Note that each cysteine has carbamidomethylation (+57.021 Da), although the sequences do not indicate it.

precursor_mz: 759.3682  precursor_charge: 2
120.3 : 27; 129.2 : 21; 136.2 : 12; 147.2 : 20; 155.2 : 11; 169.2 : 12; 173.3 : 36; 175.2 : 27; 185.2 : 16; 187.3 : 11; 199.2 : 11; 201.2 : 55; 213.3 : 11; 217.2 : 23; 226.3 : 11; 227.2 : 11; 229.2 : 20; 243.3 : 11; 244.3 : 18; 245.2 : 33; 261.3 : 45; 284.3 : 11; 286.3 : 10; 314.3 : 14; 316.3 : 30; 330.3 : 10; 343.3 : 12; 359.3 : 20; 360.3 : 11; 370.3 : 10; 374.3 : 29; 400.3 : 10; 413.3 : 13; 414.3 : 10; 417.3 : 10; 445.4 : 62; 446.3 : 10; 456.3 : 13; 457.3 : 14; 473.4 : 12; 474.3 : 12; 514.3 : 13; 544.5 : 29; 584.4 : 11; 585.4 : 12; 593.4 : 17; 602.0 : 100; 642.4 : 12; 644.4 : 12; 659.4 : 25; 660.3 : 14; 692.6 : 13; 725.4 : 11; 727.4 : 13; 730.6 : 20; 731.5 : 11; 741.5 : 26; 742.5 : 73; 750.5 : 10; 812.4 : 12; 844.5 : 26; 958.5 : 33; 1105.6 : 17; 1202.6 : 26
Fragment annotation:
147.2	y1 +K
261.3	y2 +N
374.3	y3 +L
445.4	y4 +A
544.5	y5 +V
730.6	y6 +W
844.5	y7 +N
958.5	y8 +N
1105.6	y9 +F
1202.6	y10 +P
602.0	y10(2+)
659.4	y11(2+) +D
201.2	b2 +AE
316.3	b3 +D
413.3	b4 +P
129.2	y1-H2O
243.3	y2-H2O
244.3	y2-NH3
173.3	a2
750.5	prec-H2O(2+)
120.3	Imm-F
446.3	y4 iso1
731.5	y6 iso1
Peptide: AEDPFNNWVALNK (probable, 90%)
Modified residues: none
Theoretical neutral mass: 1516.7310 Da
Matched intensity: 52%
Precursor neutral mass: 1516.722 Da
Cleavage: one end was not made by the enzyme
Residues the ladder does not order: A1-E2

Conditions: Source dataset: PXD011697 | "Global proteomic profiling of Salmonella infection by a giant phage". Sample conditions: organism: Salmonella enterica serovar Typhimurium; material: cells; medium: M9CA medium with glucose. The sample was digested using trypsin. Instrument: Orbitrap Fusion Lumos. Low-resolution MS/MS; allow 0.5 m/z on fragment masses.